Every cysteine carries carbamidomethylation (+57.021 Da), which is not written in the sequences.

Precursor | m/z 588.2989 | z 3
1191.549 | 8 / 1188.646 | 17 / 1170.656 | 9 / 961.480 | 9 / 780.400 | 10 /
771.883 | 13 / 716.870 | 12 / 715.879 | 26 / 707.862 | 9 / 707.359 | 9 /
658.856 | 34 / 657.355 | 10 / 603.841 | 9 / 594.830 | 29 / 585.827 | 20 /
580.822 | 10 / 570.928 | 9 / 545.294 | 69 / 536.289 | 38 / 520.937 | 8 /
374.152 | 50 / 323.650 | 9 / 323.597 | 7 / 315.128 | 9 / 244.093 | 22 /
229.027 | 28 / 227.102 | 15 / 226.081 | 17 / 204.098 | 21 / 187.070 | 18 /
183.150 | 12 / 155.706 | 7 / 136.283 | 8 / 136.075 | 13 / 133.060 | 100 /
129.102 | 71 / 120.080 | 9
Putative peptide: KVKAHYGGFTVQNEAN
Confidence in the match: 0.90
Modifications: none
Monoisotopic mass: 1761.8798 Da
Share of listed intensity explained: 63%
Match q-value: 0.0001
Source protein: Fibrinogen beta chain (FGB, P02675)
Location: 351-366
Organism: Homo sapiens
Measured neutral mass: 1761.875 Da
Residues whose order the peaks leave open: K1-T10
Annotation:
y1	133.060
b10++	545.294
b10-H2O++	536.289
b12++	658.856
b11++	594.830
b13++	715.879
internal NE	244.093
y2	204.098
b11-H2O++	585.827
y2-NH3	187.070
b11	1188.646
internal NE-H2O	226.081
b14-NH3++	771.883
immonium Y	136.075
b14++	780.400
b13-NH3++ iso1	707.862
immonium F	120.080
y3-H2O	315.128
b13-NH3++	707.359

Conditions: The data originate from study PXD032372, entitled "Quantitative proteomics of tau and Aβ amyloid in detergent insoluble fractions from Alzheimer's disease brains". The material is from Homo sapiens. The sample: material: frontal cortex; clinical group: Alzheimer's disease. The sample was digested using Lys-N. MS2 spectra: HCD, acquired on Orbitrap Eclipse.